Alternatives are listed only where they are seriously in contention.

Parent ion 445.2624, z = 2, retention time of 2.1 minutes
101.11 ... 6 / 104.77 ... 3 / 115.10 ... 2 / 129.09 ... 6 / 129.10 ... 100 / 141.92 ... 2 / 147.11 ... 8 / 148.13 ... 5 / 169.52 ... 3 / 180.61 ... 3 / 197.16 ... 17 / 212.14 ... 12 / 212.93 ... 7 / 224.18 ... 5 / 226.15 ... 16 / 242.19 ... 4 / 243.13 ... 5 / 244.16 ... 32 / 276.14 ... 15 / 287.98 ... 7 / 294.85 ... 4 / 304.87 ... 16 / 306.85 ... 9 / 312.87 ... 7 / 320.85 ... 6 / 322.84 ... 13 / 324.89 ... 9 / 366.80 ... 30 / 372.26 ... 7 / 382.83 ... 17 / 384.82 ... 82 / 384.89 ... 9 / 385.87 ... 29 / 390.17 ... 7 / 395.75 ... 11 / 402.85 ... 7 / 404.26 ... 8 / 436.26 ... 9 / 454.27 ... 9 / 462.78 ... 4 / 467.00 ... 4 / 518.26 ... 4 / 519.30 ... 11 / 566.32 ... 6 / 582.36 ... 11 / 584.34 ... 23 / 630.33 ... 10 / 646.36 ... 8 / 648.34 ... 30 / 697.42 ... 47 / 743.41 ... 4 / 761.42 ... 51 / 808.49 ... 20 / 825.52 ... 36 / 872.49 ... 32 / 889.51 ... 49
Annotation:
129.10  y1-H2O
761.42  y6
889.51  p
697.42  y6-CH4SO
244.16  y2
648.34  y5
584.34  y5-CH4SO
226.15  y2-H2O
582.36  b5-CH4SO
519.30  y4
630.33  y5-H2O
436.26  p-H2O++
147.11  y1
646.36  b5
372.26  y3
390.17  internal LEM(ox)
101.11  a1
224.18  b2-H2O
518.26  b4
743.41  b6
242.19  b2
Peptide call: KLEM(ox)KPK
Reliability: almost certain, 99%
Molecular formula: C39H72N10O11S
Theoretical neutral mass: 888.5103 Da
Bonds covered: 6 of 6
Precursor neutral mass: 888.510 Da

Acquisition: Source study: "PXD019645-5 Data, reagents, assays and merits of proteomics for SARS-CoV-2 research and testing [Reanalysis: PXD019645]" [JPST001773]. The sample was digested using trypsin. Measured on Orbitrap Fusion Lumos.